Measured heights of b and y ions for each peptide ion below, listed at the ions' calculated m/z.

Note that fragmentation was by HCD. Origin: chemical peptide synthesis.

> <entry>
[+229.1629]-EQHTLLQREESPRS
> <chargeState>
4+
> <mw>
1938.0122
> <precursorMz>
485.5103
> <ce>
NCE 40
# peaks
106.050 20 y1 / 262.151 20 y2 / 312.669 160 b3²⁺ / 359.213 750 b1 / 363.193 130 b4²⁺
419.735 40 b5²⁺ / 430.715 30 y7²⁺ / 446.236 210 y4 / 476.277 20 b6²⁺ / 487.271 1000 b2
494.744 60 y8²⁺ / 551.286 190 y9²⁺ / 559.963 20 b12³⁺ / 575.278 80 y5 / 607.828 230 y10²⁺
624.330 70 b3 / 658.352 160 y11²⁺ / 704.321 90 y6 / 839.442 20 b12²⁺

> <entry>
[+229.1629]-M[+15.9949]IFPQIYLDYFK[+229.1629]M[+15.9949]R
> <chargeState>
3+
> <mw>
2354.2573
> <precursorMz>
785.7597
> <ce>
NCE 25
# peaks
175.119 125 y1 / 377.206 125 b1 / 490.290 62 b2 / 495.276 1000 y5²⁺ / 637.358 188 b3
859.961 125 y11²⁺ / 862.469 125 b5 / 933.495 62 y12²⁺ / 975.553 62 b6 / 990.037 62 y13²⁺
1104.571 62 y6 / 1366.728 188 b9

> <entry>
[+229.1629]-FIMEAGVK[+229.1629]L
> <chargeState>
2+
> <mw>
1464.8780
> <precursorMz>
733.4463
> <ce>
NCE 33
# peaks
377.239 840 b1 / 489.360 410 y2 / 490.323 640 b2 / 588.428 80 y3 / 621.363 330 b3
645.450 380 y4 / 667.899 1000 b8²⁺ / 716.487 510 y5 / 750.406 540 b4 / 821.443 270 b5
845.529 330 y6 / 878.464 170 b6 / 976.570 560 y7 / 977.533 330 b7 / 1089.654 400 y8